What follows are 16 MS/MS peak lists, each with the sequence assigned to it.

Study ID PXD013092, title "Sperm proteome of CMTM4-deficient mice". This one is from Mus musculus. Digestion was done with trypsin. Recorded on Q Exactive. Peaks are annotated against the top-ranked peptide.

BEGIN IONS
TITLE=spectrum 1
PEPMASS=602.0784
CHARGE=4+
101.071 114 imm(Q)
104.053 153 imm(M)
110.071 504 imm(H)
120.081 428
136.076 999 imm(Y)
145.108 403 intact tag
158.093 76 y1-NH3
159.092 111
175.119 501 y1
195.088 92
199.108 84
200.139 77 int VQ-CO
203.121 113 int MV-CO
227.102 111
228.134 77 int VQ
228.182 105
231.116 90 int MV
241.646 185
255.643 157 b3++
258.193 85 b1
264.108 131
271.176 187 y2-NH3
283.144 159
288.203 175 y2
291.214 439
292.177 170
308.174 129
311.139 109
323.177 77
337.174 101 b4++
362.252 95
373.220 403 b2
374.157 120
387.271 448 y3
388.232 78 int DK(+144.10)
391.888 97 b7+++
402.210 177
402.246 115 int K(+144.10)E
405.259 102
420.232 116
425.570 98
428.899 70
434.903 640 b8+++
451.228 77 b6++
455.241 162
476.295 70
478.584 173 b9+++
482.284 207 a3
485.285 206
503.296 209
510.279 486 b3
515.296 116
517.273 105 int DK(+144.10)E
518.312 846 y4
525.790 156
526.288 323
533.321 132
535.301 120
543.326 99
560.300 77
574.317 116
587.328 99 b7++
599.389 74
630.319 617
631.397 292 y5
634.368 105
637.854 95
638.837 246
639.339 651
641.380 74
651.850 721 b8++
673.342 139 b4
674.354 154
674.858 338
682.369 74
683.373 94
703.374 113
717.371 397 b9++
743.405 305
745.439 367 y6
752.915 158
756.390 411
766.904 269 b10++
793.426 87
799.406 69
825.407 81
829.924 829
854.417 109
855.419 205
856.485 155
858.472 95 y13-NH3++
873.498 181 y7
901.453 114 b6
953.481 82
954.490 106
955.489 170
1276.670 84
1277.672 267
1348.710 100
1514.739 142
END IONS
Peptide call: (+144.10)-IDHYLDK(+144.10)EMVQNLMVLR (confidence 0.99)
Intensity explained: 48%
Protein: Glucose-6-phosphate 1-dehydrogenase 2 (G6pd2, P97324)

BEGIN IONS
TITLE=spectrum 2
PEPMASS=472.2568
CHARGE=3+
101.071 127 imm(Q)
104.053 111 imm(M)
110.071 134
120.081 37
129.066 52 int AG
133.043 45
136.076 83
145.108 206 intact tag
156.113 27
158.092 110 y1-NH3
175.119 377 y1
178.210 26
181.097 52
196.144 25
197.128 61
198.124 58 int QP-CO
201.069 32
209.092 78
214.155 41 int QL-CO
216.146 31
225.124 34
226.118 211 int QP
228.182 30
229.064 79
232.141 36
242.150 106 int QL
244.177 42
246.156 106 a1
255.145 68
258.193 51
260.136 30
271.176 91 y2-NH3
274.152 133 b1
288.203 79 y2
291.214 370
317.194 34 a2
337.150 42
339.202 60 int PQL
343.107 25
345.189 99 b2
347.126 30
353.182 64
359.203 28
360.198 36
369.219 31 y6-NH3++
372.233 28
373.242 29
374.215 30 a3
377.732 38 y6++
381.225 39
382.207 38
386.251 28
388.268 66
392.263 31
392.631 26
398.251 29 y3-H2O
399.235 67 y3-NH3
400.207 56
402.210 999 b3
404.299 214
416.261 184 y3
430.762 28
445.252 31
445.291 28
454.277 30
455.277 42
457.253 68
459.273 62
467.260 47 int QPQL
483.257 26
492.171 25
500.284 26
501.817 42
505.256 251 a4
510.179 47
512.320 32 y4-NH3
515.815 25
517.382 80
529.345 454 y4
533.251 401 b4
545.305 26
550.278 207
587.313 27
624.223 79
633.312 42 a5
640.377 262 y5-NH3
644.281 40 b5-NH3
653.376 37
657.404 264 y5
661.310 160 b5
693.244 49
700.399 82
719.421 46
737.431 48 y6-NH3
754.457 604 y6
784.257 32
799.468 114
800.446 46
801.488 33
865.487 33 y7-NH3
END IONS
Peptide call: (+144.10)-EAGMQPQLQIR (confidence 0.99)
Intensity explained: 63%
Protein: Hypoxia up-regulated protein 1 (Hyou1, Q9JKR6)

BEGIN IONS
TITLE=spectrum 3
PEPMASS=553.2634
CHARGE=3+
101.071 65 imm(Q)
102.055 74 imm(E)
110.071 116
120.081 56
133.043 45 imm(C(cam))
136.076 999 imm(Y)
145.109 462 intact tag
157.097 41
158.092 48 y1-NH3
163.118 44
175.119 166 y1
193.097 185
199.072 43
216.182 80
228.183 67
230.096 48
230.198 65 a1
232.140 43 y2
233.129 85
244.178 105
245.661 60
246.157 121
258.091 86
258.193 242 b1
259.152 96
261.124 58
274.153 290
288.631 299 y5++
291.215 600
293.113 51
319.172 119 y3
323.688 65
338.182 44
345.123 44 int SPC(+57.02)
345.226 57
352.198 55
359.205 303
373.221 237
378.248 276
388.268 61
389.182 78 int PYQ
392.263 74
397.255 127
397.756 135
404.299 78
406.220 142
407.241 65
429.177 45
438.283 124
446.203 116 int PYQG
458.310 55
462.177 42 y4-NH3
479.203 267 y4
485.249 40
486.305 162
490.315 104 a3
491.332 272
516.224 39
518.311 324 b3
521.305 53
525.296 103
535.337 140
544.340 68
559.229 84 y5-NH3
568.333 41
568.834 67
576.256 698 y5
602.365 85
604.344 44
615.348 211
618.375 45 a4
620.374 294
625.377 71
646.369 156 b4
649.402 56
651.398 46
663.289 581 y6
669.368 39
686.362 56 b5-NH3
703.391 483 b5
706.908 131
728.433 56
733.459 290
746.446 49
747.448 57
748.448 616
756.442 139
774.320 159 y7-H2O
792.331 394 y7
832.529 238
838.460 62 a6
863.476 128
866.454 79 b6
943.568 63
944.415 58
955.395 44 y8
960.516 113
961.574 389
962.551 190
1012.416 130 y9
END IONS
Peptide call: (+144.10)-LPYQGYESPC(+57.02)SGR (confidence 0.99)
Intensity explained: 44%
Protein: Sperm microtubule inner protein 6 (SPMIP6, Q2MH31)

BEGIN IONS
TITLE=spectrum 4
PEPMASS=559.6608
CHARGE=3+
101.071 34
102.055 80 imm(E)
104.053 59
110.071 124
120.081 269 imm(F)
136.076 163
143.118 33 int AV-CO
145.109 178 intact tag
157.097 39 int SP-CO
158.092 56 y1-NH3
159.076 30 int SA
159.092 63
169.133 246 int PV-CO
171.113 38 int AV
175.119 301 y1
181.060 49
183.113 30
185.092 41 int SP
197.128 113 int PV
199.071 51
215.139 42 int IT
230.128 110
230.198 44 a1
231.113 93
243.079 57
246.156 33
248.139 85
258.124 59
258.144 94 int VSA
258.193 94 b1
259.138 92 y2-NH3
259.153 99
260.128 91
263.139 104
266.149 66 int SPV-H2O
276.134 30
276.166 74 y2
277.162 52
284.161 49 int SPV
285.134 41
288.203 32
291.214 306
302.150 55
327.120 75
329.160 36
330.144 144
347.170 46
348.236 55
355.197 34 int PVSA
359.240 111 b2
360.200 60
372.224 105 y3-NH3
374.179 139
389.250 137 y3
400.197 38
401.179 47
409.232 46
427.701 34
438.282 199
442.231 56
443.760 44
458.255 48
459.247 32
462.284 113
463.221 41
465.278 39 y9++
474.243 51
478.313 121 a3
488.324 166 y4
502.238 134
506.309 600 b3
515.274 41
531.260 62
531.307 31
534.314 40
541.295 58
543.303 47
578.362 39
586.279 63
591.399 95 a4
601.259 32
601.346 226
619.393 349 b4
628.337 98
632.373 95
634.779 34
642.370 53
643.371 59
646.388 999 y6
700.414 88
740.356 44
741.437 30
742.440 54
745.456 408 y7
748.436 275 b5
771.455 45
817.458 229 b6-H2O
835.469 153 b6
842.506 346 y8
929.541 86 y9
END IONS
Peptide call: (+144.10)-ITFIESPVSAVITR (confidence 0.99)
Intensity explained: 58%
Protein: CUB and zona pellucida-like domain-containing protein 1 (Cuzd1, P70412)

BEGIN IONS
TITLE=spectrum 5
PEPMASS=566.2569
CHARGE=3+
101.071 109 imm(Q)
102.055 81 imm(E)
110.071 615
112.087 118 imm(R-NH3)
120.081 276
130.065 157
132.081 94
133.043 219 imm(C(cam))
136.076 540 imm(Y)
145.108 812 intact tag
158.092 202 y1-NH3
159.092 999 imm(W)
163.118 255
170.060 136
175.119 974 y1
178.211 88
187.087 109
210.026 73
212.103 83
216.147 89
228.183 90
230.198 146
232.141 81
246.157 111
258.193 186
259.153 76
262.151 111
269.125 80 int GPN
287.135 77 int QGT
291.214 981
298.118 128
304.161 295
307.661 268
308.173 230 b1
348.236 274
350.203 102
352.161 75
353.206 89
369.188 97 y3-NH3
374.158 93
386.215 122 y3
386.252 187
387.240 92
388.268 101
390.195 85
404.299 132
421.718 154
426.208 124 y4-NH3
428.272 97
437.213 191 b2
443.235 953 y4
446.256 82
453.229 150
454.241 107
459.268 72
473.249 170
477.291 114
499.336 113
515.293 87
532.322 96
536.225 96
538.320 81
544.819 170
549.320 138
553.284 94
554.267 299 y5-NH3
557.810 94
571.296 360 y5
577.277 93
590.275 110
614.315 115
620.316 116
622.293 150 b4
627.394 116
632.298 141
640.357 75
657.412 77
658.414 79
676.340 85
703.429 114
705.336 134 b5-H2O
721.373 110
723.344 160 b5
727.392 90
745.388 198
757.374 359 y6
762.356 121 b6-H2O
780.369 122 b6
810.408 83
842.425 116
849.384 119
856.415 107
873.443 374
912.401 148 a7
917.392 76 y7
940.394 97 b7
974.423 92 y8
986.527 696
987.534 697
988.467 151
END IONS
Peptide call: (+144.10)-YEQGTGC(+57.02)WQGPNR (confidence 0.99)
Intensity explained: 41%
Protein: Glucosidase 2 subunit beta (Prkcsh, O08795)

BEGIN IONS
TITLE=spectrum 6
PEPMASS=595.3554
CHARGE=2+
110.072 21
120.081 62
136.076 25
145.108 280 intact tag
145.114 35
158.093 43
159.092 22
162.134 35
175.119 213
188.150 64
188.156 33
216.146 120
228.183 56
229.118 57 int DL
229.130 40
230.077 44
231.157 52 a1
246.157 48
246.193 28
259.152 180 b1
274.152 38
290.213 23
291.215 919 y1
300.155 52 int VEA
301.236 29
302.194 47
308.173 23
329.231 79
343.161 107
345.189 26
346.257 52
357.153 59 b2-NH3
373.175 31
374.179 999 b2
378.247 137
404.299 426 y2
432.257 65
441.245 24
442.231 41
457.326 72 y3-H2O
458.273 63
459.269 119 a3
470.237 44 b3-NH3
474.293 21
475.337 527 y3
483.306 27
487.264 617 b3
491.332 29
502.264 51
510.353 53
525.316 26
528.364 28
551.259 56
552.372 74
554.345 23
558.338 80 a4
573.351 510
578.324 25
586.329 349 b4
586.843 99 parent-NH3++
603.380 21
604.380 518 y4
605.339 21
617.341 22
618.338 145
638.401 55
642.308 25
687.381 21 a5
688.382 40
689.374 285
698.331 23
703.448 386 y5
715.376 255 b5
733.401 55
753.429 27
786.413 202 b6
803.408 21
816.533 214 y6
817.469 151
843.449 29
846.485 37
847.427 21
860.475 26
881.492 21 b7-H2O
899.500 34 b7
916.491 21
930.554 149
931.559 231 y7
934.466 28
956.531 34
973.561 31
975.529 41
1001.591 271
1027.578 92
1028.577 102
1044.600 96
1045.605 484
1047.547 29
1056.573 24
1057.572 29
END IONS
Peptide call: (+144.10)-NDLVEALK(+144.10) (confidence 0.99)
Intensity explained: 58%

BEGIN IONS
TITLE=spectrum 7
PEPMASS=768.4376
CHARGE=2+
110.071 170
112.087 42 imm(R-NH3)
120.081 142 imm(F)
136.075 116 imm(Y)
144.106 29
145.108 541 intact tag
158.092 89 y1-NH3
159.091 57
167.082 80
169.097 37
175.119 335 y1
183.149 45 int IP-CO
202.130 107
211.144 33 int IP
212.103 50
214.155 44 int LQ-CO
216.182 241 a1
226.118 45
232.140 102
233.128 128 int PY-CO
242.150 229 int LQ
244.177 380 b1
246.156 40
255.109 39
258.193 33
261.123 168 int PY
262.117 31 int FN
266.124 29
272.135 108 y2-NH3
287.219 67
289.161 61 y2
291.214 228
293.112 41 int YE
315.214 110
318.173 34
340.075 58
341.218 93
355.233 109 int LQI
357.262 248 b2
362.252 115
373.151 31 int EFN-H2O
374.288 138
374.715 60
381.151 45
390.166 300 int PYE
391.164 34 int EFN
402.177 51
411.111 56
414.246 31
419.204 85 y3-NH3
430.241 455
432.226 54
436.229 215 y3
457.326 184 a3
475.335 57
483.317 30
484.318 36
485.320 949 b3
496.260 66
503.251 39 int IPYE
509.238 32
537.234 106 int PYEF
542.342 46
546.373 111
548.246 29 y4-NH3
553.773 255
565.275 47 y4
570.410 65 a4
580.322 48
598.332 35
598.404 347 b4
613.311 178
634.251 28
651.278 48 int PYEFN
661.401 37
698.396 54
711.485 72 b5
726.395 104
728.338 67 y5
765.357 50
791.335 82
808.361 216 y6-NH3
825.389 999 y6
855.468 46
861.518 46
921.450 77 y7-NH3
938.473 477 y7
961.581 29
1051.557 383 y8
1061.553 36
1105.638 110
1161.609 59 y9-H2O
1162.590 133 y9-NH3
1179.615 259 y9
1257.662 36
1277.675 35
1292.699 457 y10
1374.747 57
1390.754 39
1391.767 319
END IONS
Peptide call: (+144.10)-VLQIIPYEFNR (confidence 0.99)
Intensity explained: 67%
Protein: Receptor-type tyrosine-protein phosphatase alpha (Ptpra, P18052)

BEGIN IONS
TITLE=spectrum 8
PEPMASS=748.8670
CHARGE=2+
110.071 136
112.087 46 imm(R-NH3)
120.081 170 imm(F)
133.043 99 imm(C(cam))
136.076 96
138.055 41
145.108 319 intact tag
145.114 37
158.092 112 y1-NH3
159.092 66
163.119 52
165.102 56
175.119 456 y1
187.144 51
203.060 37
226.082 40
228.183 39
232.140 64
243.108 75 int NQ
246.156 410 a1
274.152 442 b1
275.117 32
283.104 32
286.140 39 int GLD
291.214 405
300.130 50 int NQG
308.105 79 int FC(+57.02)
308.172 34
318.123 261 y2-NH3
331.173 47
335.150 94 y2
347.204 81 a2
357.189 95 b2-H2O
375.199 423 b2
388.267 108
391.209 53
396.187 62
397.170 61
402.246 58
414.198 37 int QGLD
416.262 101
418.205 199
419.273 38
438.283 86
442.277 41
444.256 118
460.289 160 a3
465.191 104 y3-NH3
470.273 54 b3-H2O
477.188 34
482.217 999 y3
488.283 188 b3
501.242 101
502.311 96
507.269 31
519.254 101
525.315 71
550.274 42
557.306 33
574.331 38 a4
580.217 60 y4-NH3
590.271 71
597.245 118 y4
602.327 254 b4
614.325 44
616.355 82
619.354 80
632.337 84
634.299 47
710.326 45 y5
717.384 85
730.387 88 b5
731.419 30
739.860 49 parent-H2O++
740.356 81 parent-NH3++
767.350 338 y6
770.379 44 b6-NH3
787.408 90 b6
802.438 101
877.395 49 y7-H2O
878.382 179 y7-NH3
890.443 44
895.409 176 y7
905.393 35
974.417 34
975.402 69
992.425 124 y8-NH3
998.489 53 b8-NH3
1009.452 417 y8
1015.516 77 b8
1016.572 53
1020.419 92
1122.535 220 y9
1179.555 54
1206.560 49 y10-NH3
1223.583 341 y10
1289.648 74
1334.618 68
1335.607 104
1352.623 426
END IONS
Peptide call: (+144.10)-ETLNQGLDFC(+57.02)R (confidence 0.99)
Intensity explained: 64%
Protein: Lanosterol synthase (Lss, Q8BLN5)

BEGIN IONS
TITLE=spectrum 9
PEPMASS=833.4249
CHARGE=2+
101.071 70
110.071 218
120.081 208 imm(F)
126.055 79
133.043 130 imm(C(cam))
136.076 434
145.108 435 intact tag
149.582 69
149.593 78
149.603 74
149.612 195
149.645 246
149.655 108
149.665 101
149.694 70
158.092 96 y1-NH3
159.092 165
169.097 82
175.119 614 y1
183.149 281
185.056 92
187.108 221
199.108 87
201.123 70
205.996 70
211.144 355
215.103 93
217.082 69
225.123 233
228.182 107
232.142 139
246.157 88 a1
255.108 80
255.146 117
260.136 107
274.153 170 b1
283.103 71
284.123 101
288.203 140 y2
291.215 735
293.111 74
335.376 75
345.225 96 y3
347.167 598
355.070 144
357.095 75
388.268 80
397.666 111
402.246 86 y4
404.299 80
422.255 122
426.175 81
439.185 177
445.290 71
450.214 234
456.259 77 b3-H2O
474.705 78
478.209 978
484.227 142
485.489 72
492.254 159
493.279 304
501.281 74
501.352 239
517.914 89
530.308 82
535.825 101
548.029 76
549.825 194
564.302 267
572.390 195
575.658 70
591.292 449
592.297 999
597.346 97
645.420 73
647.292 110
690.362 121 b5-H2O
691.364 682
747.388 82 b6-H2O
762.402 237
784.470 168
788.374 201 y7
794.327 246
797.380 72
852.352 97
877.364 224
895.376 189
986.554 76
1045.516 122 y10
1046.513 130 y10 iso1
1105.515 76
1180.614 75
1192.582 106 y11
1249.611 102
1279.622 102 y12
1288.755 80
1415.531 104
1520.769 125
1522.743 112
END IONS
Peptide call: (+144.10)-ELSFSGIPC(+57.02)EGGLR (confidence 0.90)
Intensity explained: 17%
Protein: TBC1 domain family member 13 (Tbc1d13, Q8R3D1)

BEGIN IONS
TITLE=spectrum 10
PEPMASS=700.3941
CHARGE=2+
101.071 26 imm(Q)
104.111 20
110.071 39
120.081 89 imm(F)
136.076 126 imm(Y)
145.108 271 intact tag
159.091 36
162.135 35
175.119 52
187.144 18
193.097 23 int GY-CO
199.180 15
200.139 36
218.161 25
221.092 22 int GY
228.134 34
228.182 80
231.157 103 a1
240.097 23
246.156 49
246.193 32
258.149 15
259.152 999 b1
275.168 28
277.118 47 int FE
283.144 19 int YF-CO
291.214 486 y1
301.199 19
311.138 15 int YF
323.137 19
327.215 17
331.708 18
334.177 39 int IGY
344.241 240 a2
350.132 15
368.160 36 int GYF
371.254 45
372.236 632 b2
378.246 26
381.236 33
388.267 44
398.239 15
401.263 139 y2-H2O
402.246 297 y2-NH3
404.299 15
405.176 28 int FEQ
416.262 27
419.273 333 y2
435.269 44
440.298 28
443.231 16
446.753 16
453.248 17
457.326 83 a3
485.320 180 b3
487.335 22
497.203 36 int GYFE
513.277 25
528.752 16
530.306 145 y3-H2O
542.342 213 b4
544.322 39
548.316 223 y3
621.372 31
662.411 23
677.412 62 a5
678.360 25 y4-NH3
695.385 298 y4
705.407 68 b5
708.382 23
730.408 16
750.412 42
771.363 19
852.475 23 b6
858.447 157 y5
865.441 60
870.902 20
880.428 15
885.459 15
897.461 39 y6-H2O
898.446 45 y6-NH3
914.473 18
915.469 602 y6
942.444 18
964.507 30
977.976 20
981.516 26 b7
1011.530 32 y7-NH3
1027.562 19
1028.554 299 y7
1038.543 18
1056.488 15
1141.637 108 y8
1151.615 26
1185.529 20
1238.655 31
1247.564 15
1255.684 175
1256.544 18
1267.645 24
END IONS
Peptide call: (+144.10)-NIIGYFEQK(+144.10) (confidence 0.99)
Intensity explained: 79%
Protein: Endoplasmic reticulum resident protein 44 (Erp44, Q9D1Q6)

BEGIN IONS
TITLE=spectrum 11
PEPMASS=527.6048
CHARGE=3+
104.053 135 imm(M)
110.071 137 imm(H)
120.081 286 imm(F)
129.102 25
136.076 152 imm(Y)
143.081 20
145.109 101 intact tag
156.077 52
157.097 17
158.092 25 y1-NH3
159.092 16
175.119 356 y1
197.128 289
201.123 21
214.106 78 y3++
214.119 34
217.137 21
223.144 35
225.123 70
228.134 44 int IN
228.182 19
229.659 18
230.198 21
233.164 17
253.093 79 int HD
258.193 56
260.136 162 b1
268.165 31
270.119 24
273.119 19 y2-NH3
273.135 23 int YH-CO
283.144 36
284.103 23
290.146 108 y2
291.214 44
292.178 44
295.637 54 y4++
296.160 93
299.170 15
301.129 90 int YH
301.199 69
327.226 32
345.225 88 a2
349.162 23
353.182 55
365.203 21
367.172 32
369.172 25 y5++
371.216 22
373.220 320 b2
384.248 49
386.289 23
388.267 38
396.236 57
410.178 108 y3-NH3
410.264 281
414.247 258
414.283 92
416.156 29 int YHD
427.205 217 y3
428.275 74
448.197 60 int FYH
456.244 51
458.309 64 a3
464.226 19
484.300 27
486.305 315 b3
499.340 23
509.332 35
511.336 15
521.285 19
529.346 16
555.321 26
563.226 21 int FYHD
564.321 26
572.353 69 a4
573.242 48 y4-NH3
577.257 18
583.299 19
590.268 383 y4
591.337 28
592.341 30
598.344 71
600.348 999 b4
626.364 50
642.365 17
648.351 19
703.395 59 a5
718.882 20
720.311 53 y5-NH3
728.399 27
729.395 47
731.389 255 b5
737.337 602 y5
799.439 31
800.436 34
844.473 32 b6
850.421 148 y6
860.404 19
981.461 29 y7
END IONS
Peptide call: (+144.10)-DIINMLFYHDR (confidence 0.99)
Intensity explained: 67%
Protein: Glycogen phosphorylase, liver form (Pygl, Q9ET01)

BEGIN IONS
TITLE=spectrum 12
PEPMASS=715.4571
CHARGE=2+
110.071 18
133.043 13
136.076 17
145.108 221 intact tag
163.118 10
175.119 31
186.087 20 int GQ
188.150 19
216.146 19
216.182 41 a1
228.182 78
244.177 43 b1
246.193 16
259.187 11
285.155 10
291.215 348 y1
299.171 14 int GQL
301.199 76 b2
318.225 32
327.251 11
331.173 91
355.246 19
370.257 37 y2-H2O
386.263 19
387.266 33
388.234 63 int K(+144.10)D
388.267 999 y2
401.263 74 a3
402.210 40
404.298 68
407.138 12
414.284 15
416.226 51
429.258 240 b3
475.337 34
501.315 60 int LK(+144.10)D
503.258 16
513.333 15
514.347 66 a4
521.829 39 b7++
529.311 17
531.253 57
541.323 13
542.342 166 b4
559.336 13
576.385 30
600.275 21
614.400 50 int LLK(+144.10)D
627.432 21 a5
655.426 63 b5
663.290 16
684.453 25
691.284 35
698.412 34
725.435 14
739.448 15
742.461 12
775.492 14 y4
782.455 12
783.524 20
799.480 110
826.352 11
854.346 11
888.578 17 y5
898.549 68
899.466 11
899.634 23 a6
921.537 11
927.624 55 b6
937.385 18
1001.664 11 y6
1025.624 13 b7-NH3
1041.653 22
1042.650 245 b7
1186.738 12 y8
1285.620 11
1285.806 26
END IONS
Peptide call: (+144.10)-VGQLLK(+144.10)DPK(+144.10) (confidence 0.99)
Intensity explained: 69%
Protein: ATP synthase peripheral stalk subunit OSCP, mitochondrial (Atp5po, Q9DB20)

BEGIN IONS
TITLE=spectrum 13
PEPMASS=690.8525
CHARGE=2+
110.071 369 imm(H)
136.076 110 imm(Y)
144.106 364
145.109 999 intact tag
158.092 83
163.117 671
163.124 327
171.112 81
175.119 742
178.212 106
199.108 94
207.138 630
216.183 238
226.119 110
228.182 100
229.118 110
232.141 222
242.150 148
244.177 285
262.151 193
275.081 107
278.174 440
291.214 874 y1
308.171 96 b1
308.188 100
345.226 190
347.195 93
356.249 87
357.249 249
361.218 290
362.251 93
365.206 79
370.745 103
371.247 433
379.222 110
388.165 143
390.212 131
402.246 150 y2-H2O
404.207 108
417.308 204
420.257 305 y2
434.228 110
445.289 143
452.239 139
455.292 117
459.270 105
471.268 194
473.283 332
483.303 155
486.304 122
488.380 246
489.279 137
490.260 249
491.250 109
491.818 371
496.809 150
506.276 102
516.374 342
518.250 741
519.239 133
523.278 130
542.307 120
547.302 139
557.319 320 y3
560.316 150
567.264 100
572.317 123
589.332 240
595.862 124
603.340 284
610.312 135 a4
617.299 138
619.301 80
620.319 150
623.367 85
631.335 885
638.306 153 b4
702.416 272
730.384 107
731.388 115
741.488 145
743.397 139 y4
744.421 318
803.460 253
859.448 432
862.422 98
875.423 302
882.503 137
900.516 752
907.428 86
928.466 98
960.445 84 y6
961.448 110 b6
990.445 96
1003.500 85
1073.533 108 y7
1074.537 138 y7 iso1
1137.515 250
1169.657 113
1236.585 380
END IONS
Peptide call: (+144.10)-YLGC(+57.02)WHEK(+144.10) (confidence 0.90)
Intensity explained: 18%
Protein: Stabilizer of axonemal microtubules 5 (Saxo5, G3XA23)

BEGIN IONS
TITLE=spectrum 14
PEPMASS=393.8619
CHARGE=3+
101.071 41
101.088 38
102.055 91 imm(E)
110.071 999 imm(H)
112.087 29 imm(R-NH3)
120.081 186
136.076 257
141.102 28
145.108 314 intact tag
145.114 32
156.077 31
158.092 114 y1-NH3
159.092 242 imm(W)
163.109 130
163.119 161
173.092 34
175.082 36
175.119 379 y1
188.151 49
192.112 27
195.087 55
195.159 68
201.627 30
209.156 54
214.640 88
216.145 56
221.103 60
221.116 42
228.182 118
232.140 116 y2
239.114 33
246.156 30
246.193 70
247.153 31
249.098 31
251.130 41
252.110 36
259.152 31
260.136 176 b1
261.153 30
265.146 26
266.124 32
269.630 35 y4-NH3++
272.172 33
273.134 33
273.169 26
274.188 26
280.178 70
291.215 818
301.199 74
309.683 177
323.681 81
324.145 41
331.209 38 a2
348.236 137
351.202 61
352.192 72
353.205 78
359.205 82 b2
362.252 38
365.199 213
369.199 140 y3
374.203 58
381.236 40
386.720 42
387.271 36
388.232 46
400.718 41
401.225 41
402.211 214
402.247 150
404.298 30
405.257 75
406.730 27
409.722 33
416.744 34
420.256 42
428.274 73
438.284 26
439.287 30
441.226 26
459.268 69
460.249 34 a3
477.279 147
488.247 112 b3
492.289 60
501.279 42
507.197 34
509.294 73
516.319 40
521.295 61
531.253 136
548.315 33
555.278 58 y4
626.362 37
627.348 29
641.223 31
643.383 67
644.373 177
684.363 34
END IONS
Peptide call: (+144.10)-DVEHWHGR (confidence 0.99)
Intensity explained: 33%
Protein: Ciliary microtubule inner protein 4 (Cimip4, Q9D9J2)

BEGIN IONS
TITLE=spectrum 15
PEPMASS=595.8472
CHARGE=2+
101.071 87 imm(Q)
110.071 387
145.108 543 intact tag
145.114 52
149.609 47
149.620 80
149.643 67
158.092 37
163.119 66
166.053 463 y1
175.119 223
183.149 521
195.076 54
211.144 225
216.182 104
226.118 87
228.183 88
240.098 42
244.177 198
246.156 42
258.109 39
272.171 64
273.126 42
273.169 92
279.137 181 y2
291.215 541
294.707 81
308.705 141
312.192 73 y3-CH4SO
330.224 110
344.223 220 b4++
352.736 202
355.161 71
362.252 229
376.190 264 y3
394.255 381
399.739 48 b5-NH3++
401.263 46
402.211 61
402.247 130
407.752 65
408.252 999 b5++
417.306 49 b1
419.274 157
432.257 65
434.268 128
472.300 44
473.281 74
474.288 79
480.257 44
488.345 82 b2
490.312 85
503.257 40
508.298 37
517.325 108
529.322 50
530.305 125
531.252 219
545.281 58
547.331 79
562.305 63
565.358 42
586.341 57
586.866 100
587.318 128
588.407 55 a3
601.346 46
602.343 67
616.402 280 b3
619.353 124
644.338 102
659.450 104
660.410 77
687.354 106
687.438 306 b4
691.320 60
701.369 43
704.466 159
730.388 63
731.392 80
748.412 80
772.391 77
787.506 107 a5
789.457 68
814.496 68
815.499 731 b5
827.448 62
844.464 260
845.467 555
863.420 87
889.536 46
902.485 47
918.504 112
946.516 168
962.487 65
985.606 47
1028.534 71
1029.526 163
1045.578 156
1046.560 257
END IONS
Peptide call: (+144.10)-K(+144.10)AQAQPIM(+15.99) (confidence 0.90)
Intensity explained: 31%
Protein: ATP synthase peripheral stalk subunit b, mitochondrial (Atp5pb, Q9CQQ7)

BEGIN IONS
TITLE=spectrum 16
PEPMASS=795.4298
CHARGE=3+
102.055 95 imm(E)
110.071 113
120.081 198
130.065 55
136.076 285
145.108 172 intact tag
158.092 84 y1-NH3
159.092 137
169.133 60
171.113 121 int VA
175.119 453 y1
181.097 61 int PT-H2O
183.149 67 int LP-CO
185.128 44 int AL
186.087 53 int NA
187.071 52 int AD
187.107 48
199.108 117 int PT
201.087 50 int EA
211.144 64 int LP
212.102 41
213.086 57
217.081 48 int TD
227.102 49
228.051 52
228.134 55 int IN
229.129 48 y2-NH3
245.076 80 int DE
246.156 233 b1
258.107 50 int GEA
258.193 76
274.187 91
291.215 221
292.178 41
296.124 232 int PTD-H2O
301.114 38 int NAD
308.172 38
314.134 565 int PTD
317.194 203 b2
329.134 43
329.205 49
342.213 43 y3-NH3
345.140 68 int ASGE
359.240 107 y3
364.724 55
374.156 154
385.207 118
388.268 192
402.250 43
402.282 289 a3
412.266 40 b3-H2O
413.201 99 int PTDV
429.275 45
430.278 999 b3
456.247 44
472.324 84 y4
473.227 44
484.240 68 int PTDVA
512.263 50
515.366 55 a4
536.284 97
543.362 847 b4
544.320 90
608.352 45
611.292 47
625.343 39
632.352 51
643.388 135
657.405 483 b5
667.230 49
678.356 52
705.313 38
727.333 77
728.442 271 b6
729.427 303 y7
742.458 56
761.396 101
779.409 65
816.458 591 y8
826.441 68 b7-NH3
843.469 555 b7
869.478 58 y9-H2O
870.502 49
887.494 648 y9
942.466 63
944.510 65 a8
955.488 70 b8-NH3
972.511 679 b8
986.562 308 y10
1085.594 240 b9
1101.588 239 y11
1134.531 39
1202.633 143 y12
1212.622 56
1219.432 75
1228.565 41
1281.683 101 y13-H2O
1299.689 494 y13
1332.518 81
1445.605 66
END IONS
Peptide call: (+144.10)-TALINADELPTDVASGEALLAR (confidence 0.99)
Intensity explained: 74%
Protein: Spectrin alpha chain, erythrocytic 1 (Spta1, P08032)